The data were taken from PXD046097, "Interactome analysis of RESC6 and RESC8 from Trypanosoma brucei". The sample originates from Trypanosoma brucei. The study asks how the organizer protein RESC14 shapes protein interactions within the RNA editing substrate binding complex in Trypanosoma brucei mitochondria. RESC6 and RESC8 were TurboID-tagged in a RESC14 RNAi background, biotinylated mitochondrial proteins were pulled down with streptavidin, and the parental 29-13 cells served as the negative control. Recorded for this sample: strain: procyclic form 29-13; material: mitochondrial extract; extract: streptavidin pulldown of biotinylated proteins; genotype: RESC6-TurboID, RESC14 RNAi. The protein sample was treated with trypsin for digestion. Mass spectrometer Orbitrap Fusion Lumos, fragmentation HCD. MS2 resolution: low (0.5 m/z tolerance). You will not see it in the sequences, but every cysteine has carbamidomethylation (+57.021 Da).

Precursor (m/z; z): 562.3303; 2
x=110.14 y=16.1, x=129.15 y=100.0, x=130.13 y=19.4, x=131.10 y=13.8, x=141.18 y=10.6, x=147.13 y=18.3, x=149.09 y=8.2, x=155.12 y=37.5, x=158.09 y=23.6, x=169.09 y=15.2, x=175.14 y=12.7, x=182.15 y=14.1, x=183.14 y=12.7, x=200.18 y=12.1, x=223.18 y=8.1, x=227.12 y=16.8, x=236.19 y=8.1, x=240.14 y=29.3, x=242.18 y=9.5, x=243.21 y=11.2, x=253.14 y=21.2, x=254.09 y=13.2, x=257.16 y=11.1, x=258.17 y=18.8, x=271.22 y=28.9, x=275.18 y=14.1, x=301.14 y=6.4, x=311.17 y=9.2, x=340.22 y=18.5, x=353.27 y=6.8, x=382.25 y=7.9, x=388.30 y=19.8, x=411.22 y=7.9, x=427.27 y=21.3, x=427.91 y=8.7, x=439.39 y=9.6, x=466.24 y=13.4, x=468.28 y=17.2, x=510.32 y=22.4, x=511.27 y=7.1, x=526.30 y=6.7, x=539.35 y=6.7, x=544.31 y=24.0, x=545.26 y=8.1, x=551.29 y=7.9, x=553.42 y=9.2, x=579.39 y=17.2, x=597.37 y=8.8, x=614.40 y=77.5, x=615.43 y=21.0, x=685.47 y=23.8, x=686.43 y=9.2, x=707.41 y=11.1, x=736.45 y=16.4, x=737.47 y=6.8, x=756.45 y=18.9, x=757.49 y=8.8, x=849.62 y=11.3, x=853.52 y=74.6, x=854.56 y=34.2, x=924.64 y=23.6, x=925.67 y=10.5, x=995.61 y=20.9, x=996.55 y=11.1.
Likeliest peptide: KAAPAAPELQK
Conf.: almost certain, 99%
Also possible: none
Molecular formula: C50H86N14O15 | Calculated monoisotopic mass: 1122.6397 Da | Precursor mass error: +5.6 ppm | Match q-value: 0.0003 | Source protein: 3-hydroxyacyl-CoA dehydrogenase C-terminal domain-containing protein (Tb10.70.3190, Q38BJ2) | Taxon: Trypanosoma brucei
Ions assigned:
ion	m/z
y1-H2O	129.15
y5	614.40
y8	853.52
y8 M+1	854.56
b3	271.22
y6	685.47
y9	924.64
b6	510.32
y8 2+	427.27
b3-H2O	253.14
y5 M+1	615.43
y10	995.61
y3	388.30
y7	756.45
y2-NH3	258.17
a4	340.22
y1	147.13
a7	579.39
b8	736.45
b2-H2O	182.15
y2	275.18
b2	200.18
b9	849.62
a3	243.21
y10 M+1	996.55
y2-H2O	257.16
y9 M+1	925.67
b5	439.39
precursor-H2O 2+	553.42
y6 M+1	686.43
y7 M+1	757.49
y5-NH3	597.37
a5	411.22
b6 M+1	511.27
b8 M+1	737.47